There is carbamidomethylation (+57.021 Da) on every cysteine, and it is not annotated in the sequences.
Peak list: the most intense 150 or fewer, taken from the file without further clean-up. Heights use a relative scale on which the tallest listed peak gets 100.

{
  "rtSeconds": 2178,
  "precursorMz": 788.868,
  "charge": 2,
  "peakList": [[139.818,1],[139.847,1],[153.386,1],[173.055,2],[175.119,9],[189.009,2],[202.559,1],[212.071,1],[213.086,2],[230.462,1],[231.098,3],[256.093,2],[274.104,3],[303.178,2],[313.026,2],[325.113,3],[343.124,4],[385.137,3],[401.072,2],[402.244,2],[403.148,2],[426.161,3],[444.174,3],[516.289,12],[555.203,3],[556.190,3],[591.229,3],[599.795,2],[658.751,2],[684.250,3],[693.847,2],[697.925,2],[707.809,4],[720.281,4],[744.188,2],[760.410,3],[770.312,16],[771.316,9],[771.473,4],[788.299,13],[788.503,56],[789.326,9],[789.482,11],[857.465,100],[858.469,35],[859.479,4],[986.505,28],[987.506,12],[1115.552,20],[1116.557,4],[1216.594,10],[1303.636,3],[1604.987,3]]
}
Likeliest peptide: GDTSTEEPMLNVQR, probability 0.99
Modified residues: none; Bonds covered: 11 of 13; Source protein: Small ribosomal subunit protein mS34 (MRPS34, P82930); Residues: 182-195; Species: Homo sapiens; Precursor neutral mass: 1575.721 Da; Order not fixed by the main ion series: G1-D2, M9-L10
Ion assignments:
b2	173.055
y1	175.119
int TE-H2O	213.086
int TE	231.098
b3-H2O	256.093
b3	274.104
y2	303.178
b4-H2O	343.124
y3	402.244
b5-H2O	444.174
y4	516.289
b6	591.229
y10-H2O(2+)	599.795
y12-H2O(2+)	693.847
b7	720.281
y6	760.410
y7	857.465
y7 iso1	858.469
y7 iso2	859.479
y8	986.505
y8 iso1	987.506
y9	1115.552
y9 iso1	1116.557
y10	1216.594
y11	1303.636

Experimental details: Species of origin: Homo sapiens. For these spectra the fragmentation method was HCD.